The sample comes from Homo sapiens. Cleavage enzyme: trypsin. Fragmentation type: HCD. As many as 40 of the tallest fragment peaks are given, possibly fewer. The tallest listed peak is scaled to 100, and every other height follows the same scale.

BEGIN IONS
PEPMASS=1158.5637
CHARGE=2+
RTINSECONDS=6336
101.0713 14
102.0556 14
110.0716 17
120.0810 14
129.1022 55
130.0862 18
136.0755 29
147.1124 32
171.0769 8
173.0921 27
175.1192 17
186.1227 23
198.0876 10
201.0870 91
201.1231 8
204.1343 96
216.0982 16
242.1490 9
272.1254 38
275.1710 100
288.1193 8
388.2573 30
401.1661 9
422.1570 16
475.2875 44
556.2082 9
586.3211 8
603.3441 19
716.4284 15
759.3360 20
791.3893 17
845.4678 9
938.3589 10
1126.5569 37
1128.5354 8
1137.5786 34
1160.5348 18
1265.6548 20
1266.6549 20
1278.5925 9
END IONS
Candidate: AEAEAWYQTKYEELQVTAGK isolated at M+1 (confidence 0.55); or AEAEAWYQ[Deamidated]TKYEELQVTAGK (confidence 0.30)
A deamidated peptide is hard to tell from a heavier isotope of the unmodified one.
Species: Homo sapiens
Labelled peaks for the leading candidate: immonium Q (101.0713); immonium E (102.0556); y_1-H2O (129.1022); y_1-NH3 (130.0862); immonium Y (136.0755); y_1 (147.1124); a_2 (173.0921); y_2-H2O (186.1227); b_2 (201.0870); VT internal (201.1231); y_2 (204.1343); LQ internal (242.1490); b_3 (272.1254); y_3 (275.1710); b_4 (401.1661); YEE internal (422.1570); y_5 (475.2875); y_6-NH3 (586.3211); y_6 (603.3441); y_7 (716.4284); y_8 (845.4678); y_10 (1137.5786); b_10-H2O (1160.5348)